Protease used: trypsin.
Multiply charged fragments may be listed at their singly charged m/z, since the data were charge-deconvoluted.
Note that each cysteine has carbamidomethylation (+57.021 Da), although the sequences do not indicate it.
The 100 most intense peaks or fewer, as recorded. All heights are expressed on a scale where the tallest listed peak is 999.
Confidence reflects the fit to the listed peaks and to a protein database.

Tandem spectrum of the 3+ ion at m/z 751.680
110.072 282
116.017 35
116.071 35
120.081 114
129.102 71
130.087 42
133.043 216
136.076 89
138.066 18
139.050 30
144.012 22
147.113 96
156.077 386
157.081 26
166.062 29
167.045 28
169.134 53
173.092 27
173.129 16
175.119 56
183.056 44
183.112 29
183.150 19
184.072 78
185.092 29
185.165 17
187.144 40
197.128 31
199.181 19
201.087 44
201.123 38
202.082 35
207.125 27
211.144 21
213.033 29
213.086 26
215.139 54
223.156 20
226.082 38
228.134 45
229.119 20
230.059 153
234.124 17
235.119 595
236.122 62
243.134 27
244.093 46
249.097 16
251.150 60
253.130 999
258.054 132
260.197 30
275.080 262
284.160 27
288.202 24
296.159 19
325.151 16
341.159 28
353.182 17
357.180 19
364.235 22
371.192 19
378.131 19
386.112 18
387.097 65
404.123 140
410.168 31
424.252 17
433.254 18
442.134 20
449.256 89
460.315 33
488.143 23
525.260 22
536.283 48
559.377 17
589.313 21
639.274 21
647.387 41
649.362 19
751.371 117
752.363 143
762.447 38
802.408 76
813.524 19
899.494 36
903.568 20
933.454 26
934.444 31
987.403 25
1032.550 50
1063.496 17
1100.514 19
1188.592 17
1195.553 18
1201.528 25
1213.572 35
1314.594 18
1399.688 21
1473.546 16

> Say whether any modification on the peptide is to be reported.
Nope.

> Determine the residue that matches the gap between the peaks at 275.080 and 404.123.
A difference of 129.043 is observed; it matches glutamate (E), residue mass 129.043.

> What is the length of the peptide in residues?
20 residues in total.

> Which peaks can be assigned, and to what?
110.072 immonium H
120.081 immonium F
133.043 a(1)
138.066 y(1)-H2O
156.077 y(1)
157.081 y(1) 13C
169.134 int(PV-CO)
173.129 int(LS-CO)
183.112 int(LS-H2O)
184.072 int(SN-H2O)
185.092 int(SP)
197.128 int(PV)
201.123 int(LS)
202.082 int(SN)
223.156 int(LH-CO)
226.082 int(NE-H2O)
235.119 y(2)-H2O
236.122 y(2)-H2O 13C
244.093 int(NE)
251.150 int(LH)
253.130 y(2)
258.054 b(2)-NH3
275.080 b(2)
284.160 int(SPV)
364.235 int(LHL)
378.131 int(FDD)
386.112 b(3)-H2O
387.097 b(3)-NH3
404.123 b(3)
449.256 y(4)
488.143 b(4)-NH3
536.283 y(5)
649.362 y(6)
762.447 y(7)
899.494 y(8)
1473.546 b(13)-H2O

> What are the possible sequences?
CNETSNFDDSALHLLSPVPH
Confidence: 99%
Close rivals: none